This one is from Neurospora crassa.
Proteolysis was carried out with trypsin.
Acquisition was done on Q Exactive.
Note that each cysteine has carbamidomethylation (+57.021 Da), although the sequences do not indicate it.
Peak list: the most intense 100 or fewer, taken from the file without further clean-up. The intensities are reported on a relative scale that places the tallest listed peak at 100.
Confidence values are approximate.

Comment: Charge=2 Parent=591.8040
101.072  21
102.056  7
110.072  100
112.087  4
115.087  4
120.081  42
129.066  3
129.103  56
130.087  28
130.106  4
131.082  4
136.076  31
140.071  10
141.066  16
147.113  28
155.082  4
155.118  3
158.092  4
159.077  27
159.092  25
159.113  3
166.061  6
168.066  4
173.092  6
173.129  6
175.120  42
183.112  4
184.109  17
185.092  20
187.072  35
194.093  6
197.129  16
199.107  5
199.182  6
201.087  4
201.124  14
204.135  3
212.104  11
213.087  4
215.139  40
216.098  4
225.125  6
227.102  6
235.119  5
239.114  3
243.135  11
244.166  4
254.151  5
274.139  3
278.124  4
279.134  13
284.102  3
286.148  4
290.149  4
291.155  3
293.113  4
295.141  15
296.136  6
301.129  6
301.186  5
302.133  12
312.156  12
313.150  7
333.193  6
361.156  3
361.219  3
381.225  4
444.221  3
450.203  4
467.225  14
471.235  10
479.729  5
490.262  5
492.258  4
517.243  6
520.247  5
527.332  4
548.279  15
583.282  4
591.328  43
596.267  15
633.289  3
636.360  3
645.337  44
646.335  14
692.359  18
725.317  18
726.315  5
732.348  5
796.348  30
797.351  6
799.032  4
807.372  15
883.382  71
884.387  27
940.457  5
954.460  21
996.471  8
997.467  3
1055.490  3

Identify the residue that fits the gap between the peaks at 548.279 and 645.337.
A difference of 97.058 is observed; it matches proline (P), residue mass 97.053.

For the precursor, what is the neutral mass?
A neutral mass of 1181.593 Da follows from (m/z − 1.00728) × 2.

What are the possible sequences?
ELSAHPSQWK (90%)

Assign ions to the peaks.
101.072 [Imm-Q] | 102.056 [a1+] | 110.072 [Imm-H] | 129.103 [y1-H2O+] | 130.087 [y1-NH3+] | 130.106 [y1-H2O+ M+1] | 147.113 [y1+] | 159.092 [Imm-W] | 215.139 [a2+] | 225.125 [b2-H2O+] | 243.135 [b2+] | 278.124 [internal SAH-H2O] | 295.141 [internal PSQ-H2O] | 296.136 [internal SAH] | 312.156 [b3-H2O+] | 313.150 [internal PSQ] | 333.193 [y2+] | 444.221 [y3-NH3+] | 520.247 [b5-H2O+] | 548.279 [y4+] | 583.282 [p-NH3++] | 645.337 [y5+] | 646.335 [y5+ M+1] | 940.457 [y8+]